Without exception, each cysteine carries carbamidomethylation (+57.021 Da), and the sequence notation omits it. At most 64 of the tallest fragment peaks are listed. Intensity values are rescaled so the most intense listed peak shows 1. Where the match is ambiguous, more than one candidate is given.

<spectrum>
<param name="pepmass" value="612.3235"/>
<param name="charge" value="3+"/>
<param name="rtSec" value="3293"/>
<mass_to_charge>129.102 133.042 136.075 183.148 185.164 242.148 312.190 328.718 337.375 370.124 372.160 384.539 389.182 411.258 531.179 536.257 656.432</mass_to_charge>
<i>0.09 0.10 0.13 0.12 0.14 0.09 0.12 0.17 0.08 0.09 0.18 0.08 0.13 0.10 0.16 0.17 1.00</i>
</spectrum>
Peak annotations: y6 at 656.432 | y6++ at 328.718 | b2 +QI at 242.148 | b3 +M(+15.99) at 389.182 | y1-H2O at 129.102 | b3-NH3 at 372.160 | PLT internal at 312.190 | PLTV internal at 411.258 | Imm-C(cam) at 133.042
Peptide: QIM(+15.99)FPTGCDIPLTVVK (very likely, 90%)
Modified residues: oxidation on M3; Mass error: +6.4 ppm; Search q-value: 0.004; From protein: Probable arginine--tRNA ligase, cytoplasmic (rars-1, Q19825); Residues: 416-431

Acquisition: The sample material stems from Caenorhabditis elegans. Sample conditions: material: embryos; treatment: heat stress (26 °C); extract: GFP-Trap immunoprecipitation. The sample was digested using trypsin. Spectra from Orbitrap Exploris 480, fragmentation method HCD.